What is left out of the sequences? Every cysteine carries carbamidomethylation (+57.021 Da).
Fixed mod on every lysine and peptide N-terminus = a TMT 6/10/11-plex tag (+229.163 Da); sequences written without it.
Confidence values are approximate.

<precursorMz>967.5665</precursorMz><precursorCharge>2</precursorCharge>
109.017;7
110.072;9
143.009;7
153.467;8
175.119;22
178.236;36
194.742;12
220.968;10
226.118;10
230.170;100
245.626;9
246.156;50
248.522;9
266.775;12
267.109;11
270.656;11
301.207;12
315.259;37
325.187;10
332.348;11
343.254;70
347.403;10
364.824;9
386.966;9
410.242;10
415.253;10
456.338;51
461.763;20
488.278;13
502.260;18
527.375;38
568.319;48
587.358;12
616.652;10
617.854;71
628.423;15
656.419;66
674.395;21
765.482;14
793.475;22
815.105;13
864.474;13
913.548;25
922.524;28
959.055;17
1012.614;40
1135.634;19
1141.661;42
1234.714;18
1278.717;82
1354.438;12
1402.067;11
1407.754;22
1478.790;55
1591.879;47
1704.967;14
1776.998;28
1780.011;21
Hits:
1. LLAEHEVNVLVLEAR [near certain]
Calculated mass: 1933.1200 Da; Error: -0.8 ppm; Explained intensity: 72%; Backbone bonds with an ion: 13 of 14; Protein match: Amine oxidase (MAOA, A0ABI7VU70); Residues: 630-644; Species: Felis catus; Measured neutral mass: 1933.118 Da; Order taken from the database: L12-E13
Explained peaks: 110.072 -> H immonium | 175.119 -> y_1+ | 230.170 -> intact tag | 246.156 -> y_2+ | 267.109 -> int EH | 315.259 -> a_1+ | 343.254 -> b_1+ | 456.338 -> b_2+ | 488.278 -> y_4+ | 527.375 -> b_3+ | 568.319 -> b_8++ | 617.854 -> b_9++ | 628.423 -> a_4+ | 656.419 -> b_4+ | 674.395 -> b_10++ | 765.482 -> a_5+ | 793.475 -> b_5+ | 913.548 -> y_8+ | 922.524 -> b_6+ | 959.055 -> parent-NH3++ | 1012.614 -> y_9+ | 1135.634 -> b_8+ | 1141.661 -> y_10+ | 1278.717 -> y_11+ | 1407.754 -> y_12+ | 1478.790 -> y_13+ | 1591.879 -> y_14+

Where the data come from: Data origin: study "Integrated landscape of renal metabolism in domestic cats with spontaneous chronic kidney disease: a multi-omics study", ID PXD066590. The sample is from Felis catus. The enzyme used for digestion was trypsin. Instrument | Orbitrap Fusion Lumos.